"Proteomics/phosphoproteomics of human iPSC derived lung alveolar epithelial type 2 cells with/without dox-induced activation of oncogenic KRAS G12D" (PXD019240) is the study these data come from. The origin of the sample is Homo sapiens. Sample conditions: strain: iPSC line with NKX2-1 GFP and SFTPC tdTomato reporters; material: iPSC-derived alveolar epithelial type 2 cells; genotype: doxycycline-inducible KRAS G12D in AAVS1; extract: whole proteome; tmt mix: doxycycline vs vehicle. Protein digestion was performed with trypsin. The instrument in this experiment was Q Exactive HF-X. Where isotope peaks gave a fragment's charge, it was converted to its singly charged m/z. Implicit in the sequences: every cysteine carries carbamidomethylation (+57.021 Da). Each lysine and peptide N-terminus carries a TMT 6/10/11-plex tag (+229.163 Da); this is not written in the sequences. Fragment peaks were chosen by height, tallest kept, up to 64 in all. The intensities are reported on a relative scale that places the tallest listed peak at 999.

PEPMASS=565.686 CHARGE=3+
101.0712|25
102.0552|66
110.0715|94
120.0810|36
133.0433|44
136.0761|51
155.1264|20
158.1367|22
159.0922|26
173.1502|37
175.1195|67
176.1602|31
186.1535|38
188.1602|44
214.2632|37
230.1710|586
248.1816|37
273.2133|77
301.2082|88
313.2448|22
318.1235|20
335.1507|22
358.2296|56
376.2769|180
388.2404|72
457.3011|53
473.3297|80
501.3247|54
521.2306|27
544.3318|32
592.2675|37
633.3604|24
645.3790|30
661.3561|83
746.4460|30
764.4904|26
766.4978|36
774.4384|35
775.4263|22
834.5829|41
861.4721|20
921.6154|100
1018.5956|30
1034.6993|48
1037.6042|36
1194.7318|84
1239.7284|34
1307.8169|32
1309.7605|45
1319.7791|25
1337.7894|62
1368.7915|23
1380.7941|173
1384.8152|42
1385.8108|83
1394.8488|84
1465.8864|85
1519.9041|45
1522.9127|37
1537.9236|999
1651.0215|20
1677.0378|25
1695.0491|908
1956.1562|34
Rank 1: ASLCISTKK, very high, 99%
Formula: C66[13C]12H138N15[15N]3O20S
Share of listed intensity explained: 49%
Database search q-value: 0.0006
Protein: Poly [ADP-ribose] polymerase 1 (PARP1, P09874)
Position in protein: 426-434
Taxon: Homo sapiens
Measured neutral mass: 1694.036 Da
Residues whose order the peaks leave open: T7-K8
Peak identities: 133.0433 Imm-C(cam), 230.1710 cleaved tag, 273.2133 a1, 301.2082 b1, 376.2769 y1, 388.2404 b2, 473.3297 a3, 501.3247 b3, 633.3604 a4, 661.3561 b4, 746.4460 a5, 774.4384 b5, 834.5829 y3, 861.4721 b6, 921.6154 y4, 1034.6993 y5, 1194.7318 y6, 1307.8169 y7, 1319.7791 b8, 1394.8488 y8, 1695.0491 prec